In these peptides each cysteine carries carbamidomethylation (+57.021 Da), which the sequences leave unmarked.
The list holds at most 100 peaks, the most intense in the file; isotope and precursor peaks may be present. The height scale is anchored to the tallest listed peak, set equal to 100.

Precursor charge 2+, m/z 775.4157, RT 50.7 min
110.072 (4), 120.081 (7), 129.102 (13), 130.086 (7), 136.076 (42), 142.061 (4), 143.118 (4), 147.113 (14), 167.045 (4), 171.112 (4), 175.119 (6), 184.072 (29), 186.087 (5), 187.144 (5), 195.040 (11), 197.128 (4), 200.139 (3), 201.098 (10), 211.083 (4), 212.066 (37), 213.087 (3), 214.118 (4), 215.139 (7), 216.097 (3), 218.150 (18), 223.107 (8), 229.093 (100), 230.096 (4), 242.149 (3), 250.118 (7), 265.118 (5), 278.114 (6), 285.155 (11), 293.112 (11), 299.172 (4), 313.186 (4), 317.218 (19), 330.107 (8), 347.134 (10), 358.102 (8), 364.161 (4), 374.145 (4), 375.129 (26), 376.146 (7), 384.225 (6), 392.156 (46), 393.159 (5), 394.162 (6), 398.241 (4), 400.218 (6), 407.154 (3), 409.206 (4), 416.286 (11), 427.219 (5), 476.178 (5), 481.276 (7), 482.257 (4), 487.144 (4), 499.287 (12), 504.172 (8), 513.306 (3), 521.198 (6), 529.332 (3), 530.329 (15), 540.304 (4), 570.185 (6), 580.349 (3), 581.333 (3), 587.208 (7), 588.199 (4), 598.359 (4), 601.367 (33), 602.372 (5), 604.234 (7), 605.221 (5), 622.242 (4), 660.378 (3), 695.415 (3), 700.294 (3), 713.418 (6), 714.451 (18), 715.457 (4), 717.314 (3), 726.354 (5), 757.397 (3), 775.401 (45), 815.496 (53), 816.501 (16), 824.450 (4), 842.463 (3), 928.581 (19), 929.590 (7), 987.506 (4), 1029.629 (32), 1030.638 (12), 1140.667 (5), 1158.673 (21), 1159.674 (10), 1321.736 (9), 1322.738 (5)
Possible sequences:
1. NNYETITIANVVAK (confidence 99%)
Error: +1.3 ppm; Cleavages seen: 12 of 13; From protein: Cathepsin propeptide inhibitor domain-containing protein (PTTT1_LOCUS477, A0A8J9S156); Position in protein: 81-94; Precursor neutral mass: 1548.817 Da
Fragment ions: y1-H2O (129.102), y1-NH3 (130.086), immonium Y (136.076), internal VA-CO (143.118), y1 (147.113), internal VA (171.112), internal AN (186.087), internal TI-CO (187.144), internal TI-H2O (197.128), y2-H2O (200.139), a2 (201.098), b2-H2O (211.083), b2-NH3 (212.066), internal NV (214.118), internal TI (215.139), y2 (218.150), b2 (229.093), b2 isotope (230.096), internal NY-CO (250.118), internal YE-CO (265.118), internal NY (278.114), internal ANV (285.155), internal YE (293.112), internal IAN (299.172), internal NVV (313.186), y3 (317.218), a3 (364.161), b3-H2O (374.145), b3-NH3 (375.129), internal ANVV (384.225), b3 (392.156), b3 isotope (393.159), internal YET (394.162), internal IANV (398.241), internal TIAN (400.218), internal NYE (407.154), y4 (416.286), b4-NH3 (504.172), y5-NH3 (513.306), b4 (521.198), y5 (530.329), y6 (601.367), y6 isotope (602.372), b5-H2O (604.234), b5-NH3 (605.221), b5 (622.242), y7 (714.451), y7 isotope (715.457), b6-H2O (717.314), y8 (815.496), y8 isotope (816.501), y9 (928.581), y9 isotope (929.590), y10 (1029.629), y10 isotope (1030.638), y11-H2O (1140.667), y11 (1158.673), y11 isotope (1159.674), y12 (1321.736), y12 isotope (1322.738)

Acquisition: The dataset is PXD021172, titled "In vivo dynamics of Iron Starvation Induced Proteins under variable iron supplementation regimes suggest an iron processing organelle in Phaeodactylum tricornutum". The sample comes from Phaeodactylum tricornutum. Conditions of this sample: material: cells. Digest: trypsin. Instrument = Q Exactive Plus.